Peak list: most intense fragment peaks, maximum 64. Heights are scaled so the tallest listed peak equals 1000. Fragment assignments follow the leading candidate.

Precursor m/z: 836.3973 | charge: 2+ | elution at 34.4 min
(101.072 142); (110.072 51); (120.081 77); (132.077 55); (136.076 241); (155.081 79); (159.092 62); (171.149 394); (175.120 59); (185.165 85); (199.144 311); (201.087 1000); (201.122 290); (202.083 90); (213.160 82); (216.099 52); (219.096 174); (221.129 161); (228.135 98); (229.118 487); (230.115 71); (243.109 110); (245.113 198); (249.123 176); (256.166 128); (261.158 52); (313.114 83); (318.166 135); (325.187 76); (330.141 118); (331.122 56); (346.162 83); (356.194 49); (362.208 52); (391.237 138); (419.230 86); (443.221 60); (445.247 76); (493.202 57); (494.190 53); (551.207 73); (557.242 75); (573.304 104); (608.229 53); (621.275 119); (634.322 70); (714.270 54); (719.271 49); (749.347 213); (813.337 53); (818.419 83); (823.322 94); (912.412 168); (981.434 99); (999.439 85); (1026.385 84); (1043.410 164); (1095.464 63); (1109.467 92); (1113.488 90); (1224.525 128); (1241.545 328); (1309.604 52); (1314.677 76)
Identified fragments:
| m/z | ion |
|---|---|
| 101.072 | Imm-Q |
| 136.076 | Imm-Y |
| 171.149 | a2 |
| 185.165 | internal IV-CO |
| 199.144 | b2 |
| 201.087 | y2-H2O |
| 201.122 | internal VE-CO |
| 202.083 | internal SN |
| 213.160 | internal IV |
| 216.099 | internal SQ |
| 219.096 | y2 |
| 229.118 | internal VE |
| 243.109 | internal NQ |
| 256.166 | b3 |
| 318.166 | y3 |
| 330.141 | internal SNQ |
| 356.194 | internal NQI |
| 391.237 | a4 |
| 419.230 | b4 |
| 493.202 | internal YSNQ |
| 494.190 | internal YSQD |
| 634.322 | b6 |
| 749.347 | b7 |
| 912.412 | b8 |
| 981.434 | b9-H2O |
| 999.439 | b9 |
| 1095.464 | b10-H2O |
| 1113.488 | b10 |
| 1224.525 | b11-NH3 |
| 1241.545 | b11 |
Call: VVGYSQDYSNQIVEA
Estimated probability: 99%
Mods: none
Explained intensity: 66%
Bond coverage: 11 of 14
Specificity: one end was not made by the enzyme
Order taken from the database: S5-Q6, E14-A15

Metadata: The protease here was trypsin. The experiment used Q Exactive as its mass spectrometer.